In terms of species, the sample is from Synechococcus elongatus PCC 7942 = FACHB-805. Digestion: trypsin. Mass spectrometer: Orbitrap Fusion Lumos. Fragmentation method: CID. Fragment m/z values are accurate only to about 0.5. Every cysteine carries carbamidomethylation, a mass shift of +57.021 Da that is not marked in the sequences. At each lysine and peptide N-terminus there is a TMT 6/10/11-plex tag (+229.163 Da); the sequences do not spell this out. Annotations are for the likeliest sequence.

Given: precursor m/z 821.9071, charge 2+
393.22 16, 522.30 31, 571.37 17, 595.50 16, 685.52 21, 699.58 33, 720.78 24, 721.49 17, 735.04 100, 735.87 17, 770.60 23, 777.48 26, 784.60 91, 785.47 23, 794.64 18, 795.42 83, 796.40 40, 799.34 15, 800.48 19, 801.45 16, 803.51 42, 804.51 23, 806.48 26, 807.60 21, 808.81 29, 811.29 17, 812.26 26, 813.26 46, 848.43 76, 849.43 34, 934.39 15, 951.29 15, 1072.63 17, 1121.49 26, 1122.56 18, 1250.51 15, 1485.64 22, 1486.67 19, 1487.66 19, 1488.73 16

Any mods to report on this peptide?
None.

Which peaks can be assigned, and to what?
595.50 is y5, 848.43 is y7 +RP, 1121.49 is y10 +ASD, 1250.51 is y11 +E, 393.22 is b1 +Y, 522.30 is b2 +E, 795.42 is b5 +ASD, 951.29 is b6 +R, 699.58 is b9^2 +PWY, 735.04 is b10^2 +A, 784.60 is b11^2 +V, 777.48 is b5-18, 934.39 is b6-17, 813.26 is precursor-18^2, 796.40 is b5 iso1, 849.43 is y7 iso1, 1122.56 is y10 iso1

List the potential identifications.
YEASDRPWYAVG (confidence 0.99)

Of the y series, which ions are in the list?
y5, y7, y10 and y11.

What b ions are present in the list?
b1, b2, b5, b6, b9, b10 and b11.

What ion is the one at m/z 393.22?
You are looking at b1 at m/z 393.22, which corresponds to the first residue (Y), charge 1+.

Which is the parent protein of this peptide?
HAD-superfamily subfamily IA (Synpcc7942_2346, Q31KP3), residues 206 to 217; the same sequence is also encoded elsewhere (other genes: 2).